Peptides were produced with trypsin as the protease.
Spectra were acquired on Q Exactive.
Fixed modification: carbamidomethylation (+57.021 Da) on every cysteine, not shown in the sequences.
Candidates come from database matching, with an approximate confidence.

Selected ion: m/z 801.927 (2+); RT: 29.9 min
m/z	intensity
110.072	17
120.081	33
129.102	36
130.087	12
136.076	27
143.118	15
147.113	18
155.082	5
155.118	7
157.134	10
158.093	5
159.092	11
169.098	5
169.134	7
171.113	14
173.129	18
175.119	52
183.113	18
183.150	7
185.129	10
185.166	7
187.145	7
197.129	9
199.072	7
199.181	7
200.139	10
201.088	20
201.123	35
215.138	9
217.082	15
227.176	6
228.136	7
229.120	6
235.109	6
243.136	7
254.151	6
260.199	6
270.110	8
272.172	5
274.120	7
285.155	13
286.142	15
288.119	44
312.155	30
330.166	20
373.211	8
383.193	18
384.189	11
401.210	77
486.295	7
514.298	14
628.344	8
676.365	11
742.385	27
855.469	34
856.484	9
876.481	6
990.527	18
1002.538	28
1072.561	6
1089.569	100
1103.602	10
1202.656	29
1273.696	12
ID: LSEAISFINNLPER, firm, 99%
Chemical formula: C71H115N19O23
Calculated monoisotopic mass: 1601.8413 Da
Explained intensity: 67%
Neutral mass: 1601.839 Da
Order not shown by the fragments: L1-S2, I5-S6, P12-E13
Peak identities:
175.119  y1
514.298  y4
628.344  y5
742.385  y6
855.469  y7
1002.538  y8
1273.696  y11
201.123  b2
330.166  b3
401.210  b4
1089.569  b10
1202.656  b11
158.093  y1-NH3
384.189  y3-NH3
1072.561  y9-NH3
183.113  b2-H2O
312.155  b3-H2O
383.193  b4-H2O
173.129  a2
373.211  a4
157.134  AI-CO internal
185.129  AI internal
199.072  SE-H2O internal
200.139  IN-CO internal
201.088  EA internal
217.082  SE internal
228.136  IN internal
235.109  SF internal
270.110  SEA-H2O internal
288.119  SEA internal
120.081  Imm-F